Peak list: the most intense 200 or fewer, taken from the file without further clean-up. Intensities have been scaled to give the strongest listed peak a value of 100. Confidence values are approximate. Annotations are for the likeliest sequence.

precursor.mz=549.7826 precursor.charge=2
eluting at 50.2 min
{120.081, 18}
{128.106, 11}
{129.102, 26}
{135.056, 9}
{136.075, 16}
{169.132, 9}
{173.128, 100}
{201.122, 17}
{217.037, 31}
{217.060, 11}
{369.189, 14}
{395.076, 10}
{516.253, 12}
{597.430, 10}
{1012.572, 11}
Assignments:
immonium F: 120.08
a2: 173.13
b2: 201.12
y3: 369.19
y4: 516.25
Matches:
1. SIDAPVFHVN: medium
Observed mass: 1097.551 Da

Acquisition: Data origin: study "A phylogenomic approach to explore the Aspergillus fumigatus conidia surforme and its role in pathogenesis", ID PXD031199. Experimental condition: material: conidial surface peptides (trypsin shaving); medium: potato dextrose agar. The peptides result from digestion with trypsin. MS/MS acquired on Q Exactive HF.